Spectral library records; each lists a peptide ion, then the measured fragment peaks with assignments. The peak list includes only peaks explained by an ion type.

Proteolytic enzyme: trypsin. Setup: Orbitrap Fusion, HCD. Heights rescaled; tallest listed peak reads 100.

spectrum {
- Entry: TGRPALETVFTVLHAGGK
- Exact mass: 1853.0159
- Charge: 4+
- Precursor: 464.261
Product m/z,RA,annotation
186.123,10,y2-H2O
204.134,25,y2
261.155,21,y3
291.671,12,y6^2
315.177,24,b3
322.186,14,int(LHA)
323.145,10,int(HAGG)
332.192,61,y4
341.205,17,y7^2
363.199,10,b7^2
379.209,10,int(LHAG)
391.729,31,y8^2
455.271,27,a5
456.256,14,y9-H2O^2
469.251,84,y5
483.266,97,b5
568.355,41,a6
582.335,100,y6
596.350,95,b6
681.403,86,y7
697.397,10,a7
725.392,56,b7
764.437,12,y8-H2O
782.449,75,y8
808.430,32,b8-H2O
826.441,29,b8
929.518,58,y9
}
Estimated probability: 0.99